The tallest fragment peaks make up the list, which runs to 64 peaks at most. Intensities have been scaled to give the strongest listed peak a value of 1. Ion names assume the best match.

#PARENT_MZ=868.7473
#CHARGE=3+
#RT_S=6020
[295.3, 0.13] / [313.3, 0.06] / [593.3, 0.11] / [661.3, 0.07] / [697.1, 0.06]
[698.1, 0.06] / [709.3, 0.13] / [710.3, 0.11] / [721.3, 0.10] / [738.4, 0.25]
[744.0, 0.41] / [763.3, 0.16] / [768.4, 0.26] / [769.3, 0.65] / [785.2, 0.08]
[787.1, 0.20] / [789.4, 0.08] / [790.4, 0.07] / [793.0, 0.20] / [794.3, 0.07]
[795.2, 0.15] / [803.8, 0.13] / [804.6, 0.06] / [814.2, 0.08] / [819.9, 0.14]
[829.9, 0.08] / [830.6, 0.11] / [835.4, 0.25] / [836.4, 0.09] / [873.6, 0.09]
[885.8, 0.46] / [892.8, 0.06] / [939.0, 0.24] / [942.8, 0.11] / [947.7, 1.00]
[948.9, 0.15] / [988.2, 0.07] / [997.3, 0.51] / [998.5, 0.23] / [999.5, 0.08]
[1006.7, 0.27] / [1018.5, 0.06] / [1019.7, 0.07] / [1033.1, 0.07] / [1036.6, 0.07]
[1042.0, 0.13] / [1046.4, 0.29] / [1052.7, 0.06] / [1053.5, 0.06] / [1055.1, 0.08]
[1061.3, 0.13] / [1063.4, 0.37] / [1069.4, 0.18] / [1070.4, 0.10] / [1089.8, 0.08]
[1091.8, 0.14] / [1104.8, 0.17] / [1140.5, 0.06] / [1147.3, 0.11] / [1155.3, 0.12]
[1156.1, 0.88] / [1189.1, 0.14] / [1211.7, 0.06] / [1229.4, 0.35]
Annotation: 295.3 y2 +FE | 593.3 y5 +LGQ | 721.3 y6 +Q | 835.4 y7 +N | 1069.4 y9 +AY | 1140.5 y10 +A | 1211.7 y11 +A | 785.2 y14 2+ +SNR | 947.7 y16 2+ +YY | 997.3 y17 2+ +V | 1046.4 y18 2+ +P | 1089.8 y19 2+ +S | 1036.6 b9 | 768.4 b14 2+ | 803.8 b15 2+ +A | 885.8 b16 2+ +Y | 942.8 b17 2+ +N | 1006.7 b18 2+ +Q | 1063.4 b19 2+ +L | 1091.8 b20 2+ +G | 1229.4 b22 2+ +QF | 939.0 y16-H2O 2+ | 1018.5 b9-H2O | 836.4 y7 13C | 1070.4 y9 13C
Candidate: IDPTSPVYYSNRAAAYNQLGQFE
Conf.: 99%
Alternative assignments: none
Modified residues: none
Calculated mass: 2603.2292 Da
Mass error: -3.5 ppm
Share of listed intensity explained: 48%
Bond coverage: 16 of 22
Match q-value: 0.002
Protein's organism: Schizosaccharomyces pombe
Precursor neutral mass: 2603.220 Da
Order taken from the database: I1-T4, S10-R12

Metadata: Sample species: Schizosaccharomyces pombe OY26. The sample: strain: oy26; material: whole cell lysate; extract: in-gel digest with GluC. Digestion of the proteins employed Glu-C. Instrument used: LTQ Orbitrap Elite. Fragmentation used: CID. The fragment scans are low resolution (about ±0.5 m/z).